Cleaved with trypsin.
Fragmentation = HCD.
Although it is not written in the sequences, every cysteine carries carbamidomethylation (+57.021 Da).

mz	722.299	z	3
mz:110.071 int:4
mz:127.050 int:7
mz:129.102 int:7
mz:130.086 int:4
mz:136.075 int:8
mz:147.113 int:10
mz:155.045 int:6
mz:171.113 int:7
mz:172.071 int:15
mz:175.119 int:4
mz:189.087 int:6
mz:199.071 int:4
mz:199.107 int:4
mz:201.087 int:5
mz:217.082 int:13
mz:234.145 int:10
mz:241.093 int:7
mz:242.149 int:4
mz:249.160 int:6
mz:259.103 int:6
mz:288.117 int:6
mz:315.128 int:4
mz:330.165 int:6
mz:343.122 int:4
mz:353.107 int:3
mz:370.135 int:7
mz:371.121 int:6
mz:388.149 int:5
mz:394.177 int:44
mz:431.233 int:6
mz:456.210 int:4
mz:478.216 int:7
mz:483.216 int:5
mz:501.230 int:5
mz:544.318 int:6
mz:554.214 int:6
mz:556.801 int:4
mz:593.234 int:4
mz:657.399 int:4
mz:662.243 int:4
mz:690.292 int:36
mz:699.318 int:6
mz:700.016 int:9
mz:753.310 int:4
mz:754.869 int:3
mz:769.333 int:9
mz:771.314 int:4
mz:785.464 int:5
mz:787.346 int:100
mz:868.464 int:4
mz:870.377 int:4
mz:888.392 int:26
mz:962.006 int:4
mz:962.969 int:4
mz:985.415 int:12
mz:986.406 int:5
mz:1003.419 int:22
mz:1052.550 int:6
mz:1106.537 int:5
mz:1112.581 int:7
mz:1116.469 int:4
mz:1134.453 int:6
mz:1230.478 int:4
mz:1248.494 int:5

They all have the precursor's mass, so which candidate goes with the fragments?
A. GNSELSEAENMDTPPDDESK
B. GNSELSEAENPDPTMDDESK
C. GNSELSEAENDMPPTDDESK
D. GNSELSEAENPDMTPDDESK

GNSELSEAENMDTPPDDESK (A).

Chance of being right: 99%
Peaks accounted for:
147.113 y1
234.145 y2
478.216 y4
593.234 y5
690.292 y6
787.346 y7
394.177 y7^2
888.392 y8
1003.419 y9
1134.453 y10
1248.494 y11
172.071 b2
259.103 b3
388.149 b4
501.230 b5
129.102 y1-18
130.086 y1-17
288.117 y5-18^2
769.333 y7-18
870.377 y8-18
985.415 y9-18
155.045 b2-17
241.093 b3-18
370.135 b4-18
371.121 b4-17
483.216 b5-18
771.314 b8-17
171.113 int(TP-28)
189.087 int(SE-28)
199.071 int(SE-18)
199.107 int(TP)
201.087 int(EA)
217.082 int(SE)
315.128 int(AEN)
330.165 int(SEL)